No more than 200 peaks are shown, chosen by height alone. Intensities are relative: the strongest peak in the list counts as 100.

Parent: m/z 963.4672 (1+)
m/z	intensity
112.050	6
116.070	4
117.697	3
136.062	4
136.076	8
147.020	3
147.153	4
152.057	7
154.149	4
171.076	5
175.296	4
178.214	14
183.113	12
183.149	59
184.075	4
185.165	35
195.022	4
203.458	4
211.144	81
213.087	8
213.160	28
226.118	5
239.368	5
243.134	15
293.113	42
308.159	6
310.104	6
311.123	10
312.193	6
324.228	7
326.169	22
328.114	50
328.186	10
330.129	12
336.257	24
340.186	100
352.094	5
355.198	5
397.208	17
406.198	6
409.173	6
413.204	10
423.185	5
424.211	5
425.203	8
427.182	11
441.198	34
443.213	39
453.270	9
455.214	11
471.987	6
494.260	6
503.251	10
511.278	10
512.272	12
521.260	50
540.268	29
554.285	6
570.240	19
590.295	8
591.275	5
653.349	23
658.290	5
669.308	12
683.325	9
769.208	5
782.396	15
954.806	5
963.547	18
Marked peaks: y2 = 311.123, y3 = 424.211, y4 = 521.260, b2 = 213.160, b3 = 328.186, b4 = 443.213, b5 = 540.268, b6 = 653.349, b7 = 782.396, y2-H2O = 293.113, y3-H2O = 406.198, y4-H2O = 503.251, b4-H2O = 425.203, a2 = 185.165, a5 = 512.272, internal DPL = 326.169, internal DDP = 328.114, internal VDD = 330.129, internal PLE = 340.186, internal VDDP = 427.182, internal DDPL = 441.198, internal DPLE = 455.214, Y immonium = 136.076
Possible peptides:
1) LVDDPLEY: 99%
Cleavages seen: 6 of 7 | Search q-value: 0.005 | Species: Homo sapiens | Neutral mass: 962.460 Da | Order not shown by the fragments: L1-V2

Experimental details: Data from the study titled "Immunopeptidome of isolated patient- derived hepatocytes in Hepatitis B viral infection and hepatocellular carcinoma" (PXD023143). Sample from Homo sapiens. Sample conditions: extract: HLA-I bound peptides (immunoprecipitation). No protease was used to prepare these peptides. Instrument: Orbitrap Fusion Lumos (fragmentation by HCD).